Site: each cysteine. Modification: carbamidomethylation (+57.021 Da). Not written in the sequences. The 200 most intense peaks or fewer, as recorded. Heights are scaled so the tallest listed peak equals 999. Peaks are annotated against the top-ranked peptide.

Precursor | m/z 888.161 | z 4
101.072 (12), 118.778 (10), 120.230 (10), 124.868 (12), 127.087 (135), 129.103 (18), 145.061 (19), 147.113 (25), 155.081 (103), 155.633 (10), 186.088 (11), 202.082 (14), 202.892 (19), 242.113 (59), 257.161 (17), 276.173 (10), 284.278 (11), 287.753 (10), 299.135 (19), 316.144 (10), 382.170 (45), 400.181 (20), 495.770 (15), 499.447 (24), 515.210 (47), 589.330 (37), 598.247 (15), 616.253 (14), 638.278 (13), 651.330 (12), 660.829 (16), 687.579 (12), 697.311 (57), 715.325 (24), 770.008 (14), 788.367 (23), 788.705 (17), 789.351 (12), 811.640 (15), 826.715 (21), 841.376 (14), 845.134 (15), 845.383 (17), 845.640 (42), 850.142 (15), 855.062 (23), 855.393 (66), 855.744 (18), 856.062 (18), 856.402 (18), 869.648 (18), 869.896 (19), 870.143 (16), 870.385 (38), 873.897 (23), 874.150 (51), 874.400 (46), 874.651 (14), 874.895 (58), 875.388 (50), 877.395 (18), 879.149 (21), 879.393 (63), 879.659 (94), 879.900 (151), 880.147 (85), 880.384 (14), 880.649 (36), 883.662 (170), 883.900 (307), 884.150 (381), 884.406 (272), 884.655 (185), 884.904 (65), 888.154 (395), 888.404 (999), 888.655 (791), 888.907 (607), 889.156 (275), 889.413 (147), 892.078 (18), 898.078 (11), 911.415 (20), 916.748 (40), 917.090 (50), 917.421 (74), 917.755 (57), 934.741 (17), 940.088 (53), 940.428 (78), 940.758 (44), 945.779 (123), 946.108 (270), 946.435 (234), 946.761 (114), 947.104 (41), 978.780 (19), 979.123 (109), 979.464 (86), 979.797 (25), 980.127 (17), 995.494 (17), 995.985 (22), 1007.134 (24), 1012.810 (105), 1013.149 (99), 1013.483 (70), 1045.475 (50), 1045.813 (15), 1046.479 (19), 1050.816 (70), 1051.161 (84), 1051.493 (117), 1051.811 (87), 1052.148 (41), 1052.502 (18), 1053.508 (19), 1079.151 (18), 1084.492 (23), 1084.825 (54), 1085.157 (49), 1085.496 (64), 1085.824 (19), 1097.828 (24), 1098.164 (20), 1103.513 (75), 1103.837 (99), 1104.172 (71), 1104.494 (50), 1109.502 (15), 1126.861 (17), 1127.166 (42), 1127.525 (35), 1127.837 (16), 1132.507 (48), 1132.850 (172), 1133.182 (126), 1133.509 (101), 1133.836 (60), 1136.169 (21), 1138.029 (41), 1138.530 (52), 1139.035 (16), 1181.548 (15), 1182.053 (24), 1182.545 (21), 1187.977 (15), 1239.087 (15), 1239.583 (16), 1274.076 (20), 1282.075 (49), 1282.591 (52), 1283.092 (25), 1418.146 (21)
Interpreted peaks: 147.11 y1, 589.33 y6, 495.77 y9(2+), 995.49 y18(2+), 1138.03 y21(2+), 1181.55 y22(2+), 1282.08 y24(2+), 855.06 y24(3+), 916.75 y26(3+), 1418.15 y27(2+), 945.78 y27(3+), 978.78 y28(3+), 1050.82 y30(3+), 1084.49 y31(3+), 1103.51 y32(3+), 1132.51 y33(3+), 873.90 y34(4+), 155.08 b2, 242.11 b3, 299.14 b4, 400.18 b5, 515.21 b6, 616.25 b7, 715.33 b8, 129.10 y1-H2O, 257.16 y2-H2O, 382.17 b5-H2O, 598.25 b7-H2O, 697.31 b8-H2O, 841.38 b10-H2O, 127.09 a2, 883.66 precursor-H2O(4+), 883.90 precursor-NH3(4+), 888.15 precursor(4+), 101.07 imm(Q), 855.39 y24(3+)+i, 874.15 y34(4+)+i, 874.40 y34(4+)+2i, 874.65 y34(4+)+3i, 884.15 precursor-NH3(4+)+i, 884.41 precursor-NH3(4+)+2i, 884.66 precursor-NH3(4+)+3i, 888.40 precursor(4+)+i, 888.66 precursor(4+)+2i, 888.91 precursor(4+)+3i, 917.09 y26(3+)+i, 917.42 y26(3+)+2i, 917.76 y26(3+)+3i, 946.11 y27(3+)+i, 946.44 y27(3+)+2i, 1084.83 y31(3+)+i, 1085.16 y31(3+)+2i, 1085.50 y31(3+)+3i, 1132.85 y33(3+)+i, 1133.18 y33(3+)+2i, 1133.51 y33(3+)+3i, 1138.53 y21(2+)+i, 1139.04 y21(2+)+2i, 1182.05 y22(2+)+i, 1182.55 y22(2+)+2i
Peptide: GPSGTDTVSGQSNSGNNGNNGKEREDSWKGASVQK, probable
Source protein: Trinucleotide repeat-containing gene 6B protein (TNRC6B, Q9UPQ9); Species: Homo sapiens; Precursor neutral mass: 3548.615 Da

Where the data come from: Organism(s): Homo sapiens. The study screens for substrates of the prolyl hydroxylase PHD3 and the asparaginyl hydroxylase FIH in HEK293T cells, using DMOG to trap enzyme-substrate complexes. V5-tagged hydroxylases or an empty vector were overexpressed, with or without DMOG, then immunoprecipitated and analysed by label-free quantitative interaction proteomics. Sample details: strain: HEK293T; medium: DMEM with 10% fetal calf serum and 2 mM glutamine; method: Q Exactive, HCD, label-free. Proteins were cut into peptides with trypsin. Fragmentation technique: HCD.